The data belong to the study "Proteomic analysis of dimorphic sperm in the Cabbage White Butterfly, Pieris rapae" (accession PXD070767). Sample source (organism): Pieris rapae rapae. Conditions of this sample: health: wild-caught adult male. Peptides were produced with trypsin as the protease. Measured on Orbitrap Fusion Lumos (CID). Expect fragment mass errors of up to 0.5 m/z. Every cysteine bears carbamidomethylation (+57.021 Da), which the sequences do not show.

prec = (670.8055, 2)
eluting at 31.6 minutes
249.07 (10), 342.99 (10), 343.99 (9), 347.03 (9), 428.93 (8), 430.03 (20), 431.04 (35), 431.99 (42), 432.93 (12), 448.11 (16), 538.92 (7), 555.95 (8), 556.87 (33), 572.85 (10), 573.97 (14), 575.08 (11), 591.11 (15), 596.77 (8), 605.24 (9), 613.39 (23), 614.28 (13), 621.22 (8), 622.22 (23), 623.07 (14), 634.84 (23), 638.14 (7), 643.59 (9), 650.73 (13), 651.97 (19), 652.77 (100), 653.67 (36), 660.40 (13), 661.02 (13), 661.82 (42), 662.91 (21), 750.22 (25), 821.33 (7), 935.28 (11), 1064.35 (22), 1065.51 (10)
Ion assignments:
347.03	y3 +GDR
448.11	y4 +T
750.22	y7 +SSQ
821.33	y8 +A
935.28	y9 +N
1064.35	y10 +E
591.11	b5
430.03	y4-H2O
431.04	y4-NH3
249.07	a2
661.82	p-H2O++
1065.51	y10 iso1
Best match: YIENASSQTGDR - very strong, 99%
Formula: C54H85N17O23
Theoretical neutral mass: 1339.6004 Da
Cleavages seen: 6 of 11